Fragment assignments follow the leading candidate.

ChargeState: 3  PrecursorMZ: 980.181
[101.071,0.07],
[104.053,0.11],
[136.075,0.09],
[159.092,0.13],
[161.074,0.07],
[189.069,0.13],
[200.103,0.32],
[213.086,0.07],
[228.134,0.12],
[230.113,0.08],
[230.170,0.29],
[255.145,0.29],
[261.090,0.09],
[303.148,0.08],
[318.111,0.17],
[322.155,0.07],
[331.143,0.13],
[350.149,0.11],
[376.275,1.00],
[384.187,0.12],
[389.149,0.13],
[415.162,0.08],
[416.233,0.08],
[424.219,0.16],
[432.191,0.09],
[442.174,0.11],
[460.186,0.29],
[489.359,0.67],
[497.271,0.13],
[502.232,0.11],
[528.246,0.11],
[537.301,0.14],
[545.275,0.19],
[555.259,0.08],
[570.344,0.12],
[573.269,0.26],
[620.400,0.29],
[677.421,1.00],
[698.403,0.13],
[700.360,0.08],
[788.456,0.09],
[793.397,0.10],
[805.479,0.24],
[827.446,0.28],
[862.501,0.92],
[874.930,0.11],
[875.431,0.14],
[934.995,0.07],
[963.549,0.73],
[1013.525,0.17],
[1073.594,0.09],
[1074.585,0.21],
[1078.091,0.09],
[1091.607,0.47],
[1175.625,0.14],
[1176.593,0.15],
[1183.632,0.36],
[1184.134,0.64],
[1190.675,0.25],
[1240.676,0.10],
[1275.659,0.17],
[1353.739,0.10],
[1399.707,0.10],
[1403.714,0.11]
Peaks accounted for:
m/z 376.275: y1 +K[+229.1629]
m/z 489.359: y2 +L
m/z 620.400: y3 +M
m/z 677.421: y4 +G
m/z 805.479: y5 +Q
m/z 862.501: y6 +G
m/z 963.549: y7 +T
m/z 1091.607: y8 +Q
m/z 1190.675: y9 +V
m/z 1353.739: y10 +Y
m/z 1183.632: y16(2+)
m/z 200.103: b3 +AAG
m/z 331.143: b4 +M
m/z 460.186: b5 +E
m/z 573.269: b6 +L
m/z 1399.707: b11
m/z 700.360: b11(2+)
m/z 793.397: b12(2+) +W
m/z 874.930: b13(2+) +Y
m/z 788.456: y5-NH3
m/z 1073.594: y8-H2O
m/z 1074.585: y8-NH3
m/z 537.301: y8-H2O(2+)
m/z 442.174: b5-H2O
m/z 555.259: b6-H2O
m/z 303.148: a4
m/z 432.191: a5
m/z 545.275: a6
m/z 161.074: GM-CO internal
m/z 189.069: GM internal
m/z 213.086: PD internal
m/z 228.134: VQ internal
m/z 230.113: QT internal
m/z 261.090: ME internal
m/z 318.111: GME internal
m/z 322.155: WY-CO internal
m/z 350.149: WY internal
m/z 389.149: AGME internal
m/z 570.344: PDK[+229.1629] internal
m/z 698.403: PDK[+229.1629]Q internal
m/z 827.446: PDK[+229.1629]QE internal
m/z 1013.525: PDK[+229.1629]QEW internal
m/z 101.071: imm. Q
m/z 104.053: imm. M
m/z 136.075: imm. Y
m/z 159.092: imm. W
m/z 230.170: whole tag
m/z 875.431: b13(2+) isotope
m/z 1184.134: y16(2+) isotope
ID: AAGMELPDK[+229.1629]QEWYVQTGQGMLK[+229.1629] (99%)
Chemical formula: C125[13C]8H210N30[15N]2O38S2
Explained intensity: 86%
From protein: Tungsten ABC transporter substrate-binding protein (DQK91_04890, A0A6P1ZKL6)
Species: Oceanidesulfovibrio marinus
Neutral mass: 2937.521 Da
Residues whose order the peaks leave open: A1-G3, P7-E11

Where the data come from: The origin of the sample is Oceanidesulfovibrio marinus. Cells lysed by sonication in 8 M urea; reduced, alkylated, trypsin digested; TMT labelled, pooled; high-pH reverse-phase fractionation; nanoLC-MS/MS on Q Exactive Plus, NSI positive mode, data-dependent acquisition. Experimental condition: run type: fraction series; strain: CS1; material: cells. Proteolytic enzyme: trypsin. How were the spectra acquired? On Q Exactive Plus, using HCD.